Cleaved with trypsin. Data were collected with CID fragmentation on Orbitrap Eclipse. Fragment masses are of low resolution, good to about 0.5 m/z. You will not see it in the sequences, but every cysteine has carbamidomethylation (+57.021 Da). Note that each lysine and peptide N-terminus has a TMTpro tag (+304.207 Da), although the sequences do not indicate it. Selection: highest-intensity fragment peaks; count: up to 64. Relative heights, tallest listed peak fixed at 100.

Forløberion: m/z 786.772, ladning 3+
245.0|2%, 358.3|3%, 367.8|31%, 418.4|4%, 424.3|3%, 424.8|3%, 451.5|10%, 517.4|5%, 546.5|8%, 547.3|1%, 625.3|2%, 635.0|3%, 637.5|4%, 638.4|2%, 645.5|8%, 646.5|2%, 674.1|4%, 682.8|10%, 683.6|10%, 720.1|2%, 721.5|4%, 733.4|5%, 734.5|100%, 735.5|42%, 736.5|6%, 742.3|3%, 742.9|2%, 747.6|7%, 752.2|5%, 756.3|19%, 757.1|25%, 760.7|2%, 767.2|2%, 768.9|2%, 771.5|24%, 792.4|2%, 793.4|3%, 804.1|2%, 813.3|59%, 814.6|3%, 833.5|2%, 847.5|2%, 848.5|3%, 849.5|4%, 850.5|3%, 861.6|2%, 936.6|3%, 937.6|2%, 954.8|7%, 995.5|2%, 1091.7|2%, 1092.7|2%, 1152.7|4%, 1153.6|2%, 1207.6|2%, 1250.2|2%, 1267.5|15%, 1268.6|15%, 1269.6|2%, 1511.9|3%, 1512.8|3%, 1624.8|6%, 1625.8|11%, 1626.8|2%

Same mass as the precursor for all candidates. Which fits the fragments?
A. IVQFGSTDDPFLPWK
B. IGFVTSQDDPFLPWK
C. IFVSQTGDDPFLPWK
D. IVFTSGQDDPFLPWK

Choice A (IVQFGSTDDPFLPWK). The counts of b and y ions that match are 18 for A, 15 for B, 14 for C and 14 for D.

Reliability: 99%
What each peak is:
- y3, 734.5
- b12^2, 813.3
- y3 iso1, 735.5
- y3^2, 367.8
- b11^2, 756.3
- b9, 1267.5
- b9 iso1, 1268.6
- b10^2, 682.8
- y1, 451.5
- y6^2, 546.5
- b3, 645.5
- b14^2, 954.8
- b12, 1624.8
- b2, 517.4
- b8, 1152.7
- b10-H2O^2, 674.1
- b1, 418.4
- y2, 637.5
- b5, 849.5
- b6, 936.6
- y4^2, 424.3
- b11, 1511.9
- y12-H2O^2, 848.5
- y4, 847.5
- b4, 792.4
- y6, 1091.7
- b8 iso1, 1153.6
- b9-H2O^2, 625.3
- b12-H2O^2, 804.1
- y6 iso1, 1092.7
- b6 iso1, 937.6
- b3 iso1, 646.5